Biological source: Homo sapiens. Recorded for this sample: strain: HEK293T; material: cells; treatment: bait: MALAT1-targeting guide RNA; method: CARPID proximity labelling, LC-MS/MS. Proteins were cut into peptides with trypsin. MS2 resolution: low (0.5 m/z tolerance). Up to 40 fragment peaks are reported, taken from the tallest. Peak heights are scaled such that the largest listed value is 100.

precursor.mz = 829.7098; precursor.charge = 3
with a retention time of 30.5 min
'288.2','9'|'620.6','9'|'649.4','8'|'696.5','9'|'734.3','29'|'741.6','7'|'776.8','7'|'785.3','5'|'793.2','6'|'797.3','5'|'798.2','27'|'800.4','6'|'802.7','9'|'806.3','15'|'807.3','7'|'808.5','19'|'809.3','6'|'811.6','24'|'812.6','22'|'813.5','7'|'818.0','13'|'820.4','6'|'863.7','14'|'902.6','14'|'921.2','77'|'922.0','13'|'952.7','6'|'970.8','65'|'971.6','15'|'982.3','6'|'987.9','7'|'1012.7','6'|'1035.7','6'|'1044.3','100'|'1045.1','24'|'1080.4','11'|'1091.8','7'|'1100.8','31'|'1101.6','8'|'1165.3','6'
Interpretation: ASEIM[Oxidation]VDDEELAQ[Deamidated]HPATTEDIR
Reliability: strong
Theoretical neutral mass: 2486.1119 Da
Share of listed intensity explained: 53%
Source protein: pre-rRNA 2'-O-ribose RNA methyltransferase FTSJ3 (FTSJ3, Q8IY81)
Organism: Homo sapiens
Stretches of unproven order: A1-S2, E3-I4, D8-E9, E10-L11, A12-H14, P15-R22
Interpreted peaks:
'288.2','9' "y_2 or b_3"|'620.6','9' "y_11 2+"|'649.4','8' "?"|'696.5','9' "y_18 3+"|'734.3','29' "?"|'741.6','7' "y_13 2+"|'776.8','7' "?"|'785.3','5' "?"|'793.2','6' "?"|'797.3','5' "?"|'798.2','27' "?"|'800.4','6' "?"|'802.7','9' "?"|'806.3','15' "y_14 2+ or y_21 3+"|'807.3','7' "?"|'808.5','19' "?"|'809.3','6' "?"|'811.6','24' "?"|'812.6','22' "?"|'813.5','7' "?"|'818.0','13' "?"|'820.4','6' "?"|'863.7','14' "y_15 2+"|'902.6','14' "y_8"|'921.2','77' "y_16 2+"|'922.0','13' "?"|'952.7','6' "?"|'970.8','65' "y_17 2+"|'971.6','15' "?"|'982.3','6' "?"|'987.9','7' "?"|'1012.7','6' "?"|'1035.7','6' "?"|'1044.3','100' "y_18 2+"|'1045.1','24' "?"|'1080.4','11' "?"|'1091.8','7' "?"|'1100.8','31' "y_19 2+ or b_20 2+"|'1101.6','8' "?"|'1165.3','6' "y_20 2+"